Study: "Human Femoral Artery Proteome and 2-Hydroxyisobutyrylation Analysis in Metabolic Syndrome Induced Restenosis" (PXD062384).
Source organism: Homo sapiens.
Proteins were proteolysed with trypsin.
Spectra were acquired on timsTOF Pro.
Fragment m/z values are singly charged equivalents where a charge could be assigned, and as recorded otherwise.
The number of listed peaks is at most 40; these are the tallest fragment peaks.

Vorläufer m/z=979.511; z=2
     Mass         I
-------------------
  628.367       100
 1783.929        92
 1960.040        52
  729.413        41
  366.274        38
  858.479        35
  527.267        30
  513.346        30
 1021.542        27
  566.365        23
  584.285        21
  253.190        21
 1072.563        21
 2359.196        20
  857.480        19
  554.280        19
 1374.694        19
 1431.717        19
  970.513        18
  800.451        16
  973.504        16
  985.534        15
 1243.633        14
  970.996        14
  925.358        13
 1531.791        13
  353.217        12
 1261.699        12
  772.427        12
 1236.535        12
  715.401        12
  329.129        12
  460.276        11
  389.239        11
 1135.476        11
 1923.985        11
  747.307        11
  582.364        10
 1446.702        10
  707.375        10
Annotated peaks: 389.24 y3, 460.28 y4, 628.37 y6, 729.41 y7, 800.45 y8, 857.48 y9, 985.53 y10, 1072.56 y11, 1243.63 y13, 253.19 b2, 366.27 b3, 513.35 b4, 715.40 b6, 772.43 b7, 973.50 b9, 582.36 b5-H2O, 970.51 precursor-H2O++, 971.00 precursor-NH3++, 353.22 internal-PAAI
Candidate peptides:
* [Delta:H(2)C(2)]-LLLFSDGNSQGATPAAIEK (confidence 90%)
Calculated mass: 1957.0157 Da | Backbone bonds with an ion: 13 of 18 | Protein: Collagen alpha-1(VI) chain (COL6A1, P12109) | Location: 939-957 | Organism: Homo sapiens | Observed mass: 1957.007 Da